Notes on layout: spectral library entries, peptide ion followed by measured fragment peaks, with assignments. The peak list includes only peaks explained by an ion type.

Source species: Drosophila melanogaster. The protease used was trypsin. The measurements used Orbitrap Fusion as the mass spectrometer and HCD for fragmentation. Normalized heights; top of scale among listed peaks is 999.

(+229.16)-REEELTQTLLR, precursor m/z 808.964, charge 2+
(158.0924, 71) = y1-NH3
(175.1189, 522) = y1
(230.1700, 190) = tag ion
(271.1762, 113) = y2-NH3
(288.2028, 53) = y2
(386.2709, 126) = b1
(401.2865, 43) = y3
(515.3135, 49) = b2
(549.2930, 53) = b7-H2O²⁺
(558.2979, 176) = b7²⁺
(599.8165, 226) = b8-H2O²⁺
(608.8218, 227) = b8²⁺
(616.3615, 48) = a3
(627.3297, 46) = b3-NH3
(644.3562, 89) = b3
(656.3588, 63) = b9-H2O²⁺
(665.3639, 102) = b9²⁺
(731.4411, 45) = y6
(745.4038, 49) = a4
(756.3724, 115) = b4-NH3
(773.3989, 110) = b4
(799.9563, 135) = precursor-H2O²⁺
(800.4496, 999) = precursor-NH3²⁺
(844.5248, 133) = y7
(869.4565, 96) = b5-NH3
(970.5043, 64) = b6-NH3
(973.5673, 109) = y8
(987.5308, 48) = b6
(1098.5615, 42) = b7-NH3
(1102.6093, 93) = y9
(1115.5890, 56) = b7
(1188.6401, 68) = a8
(1198.6245, 47) = b8-H2O
(1199.6160, 52) = b8-NH3
(1213.6415, 47) = y10-H2O
(1216.6361, 65) = b8
(1231.6521, 177) = y10
(1301.7252, 82) = a9
(1329.7213, 67) = b9
Confidence in the match: 0.99

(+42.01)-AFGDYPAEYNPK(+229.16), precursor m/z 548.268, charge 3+
(120.0808, 659) = Imm-F
(136.0757, 300) = Imm-Y
(141.1022, 56) = int. PA-CO
(169.0971, 109) = int. PA
(205.0970, 36) = int. FG
(230.1700, 264) = tag ion
(237.1676, 131) = y2²⁺
(261.1230, 88) = b2
(278.1133, 34) = int. YN
(298.1393, 173) = int. PAE
(318.1443, 26) = b3
(320.1237, 267) = int. FGD
(376.2752, 492) = y1
(433.1713, 37) = b4
(461.2026, 60) = int. YPAE
(473.3279, 999) = y2
(483.1871, 24) = int. FGDY
(575.2457, 21) = int. PAEYN
(587.3712, 133) = y3
(750.4341, 89) = y4
(879.4771, 51) = y5
(950.5137, 39) = y6
(1047.5658, 27) = y7
Confidence in the match: 0.99

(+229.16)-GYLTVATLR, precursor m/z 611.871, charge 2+
(136.0758, 57) = Imm-Y
(157.1086, 32) = y1-H2O
(158.0926, 180) = y1-NH3
(173.0922, 34) = int. AT
(175.1191, 999) = y1
(187.1442, 168) = int. LT-CO
(215.1391, 126) = int. LT
(230.1703, 444) = tag ion
(254.1500, 47) = int. TVA-H2O
(259.1968, 89) = a1
(271.1765, 237) = y2-NH3
(272.1606, 46) = int. TVA
(287.1917, 271) = b1
(288.2031, 116) = y2
(372.2243, 132) = y3-NH3
(389.2509, 70) = y3
(422.2603, 252) = a2
(443.2614, 77) = y4-NH3
(450.2552, 398) = b2
(460.2881, 110) = y4
(535.3447, 111) = a3
(559.3568, 112) = y5
(563.3395, 452) = b3
(602.8672, 165) = precursor-H2O²⁺
(636.3927, 73) = a4
(646.3769, 359) = b4-H2O
(660.4045, 207) = y6
(664.3875, 977) = b4
(735.4614, 143) = a5
(745.4457, 136) = b5-H2O
(763.4561, 669) = b5
(773.4889, 232) = y7
(806.4987, 47) = a6
(834.4937, 652) = b6
(907.5463, 66) = a7
(917.5308, 251) = b7-H2O
(935.5413, 344) = b7
(1030.6183, 44) = b8-H2O
Confidence in the match: 0.99

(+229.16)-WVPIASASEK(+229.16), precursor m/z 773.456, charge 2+
(183.1491, 56) = int. PI-CO
(211.1440, 34) = int. PI
(230.1700, 964) = tag ion
(282.1809, 41) = int. PIA
(369.2129, 21) = int. PIAS
(376.2754, 267) = y1
(388.2542, 282) = a1
(416.2491, 999) = b1
(487.3228, 197) = a2
(505.3180, 108) = y2
(515.3173, 611) = b2
(592.3500, 171) = y3
(612.3705, 23) = b3
(663.3871, 104) = y4
(697.4595, 29) = a4
(725.4545, 71) = b4
(732.4088, 19) = y5-H2O
(750.4193, 191) = y5
(796.4918, 46) = b5
(803.4443, 21) = y6-H2O
(821.4565, 239) = y6
(883.5233, 25) = b6
(934.5405, 61) = y7
(1013.5828, 64) = y8-H2O
(1031.5928, 826) = y8
(1130.6608, 127) = y9
Confidence in the match: 0.99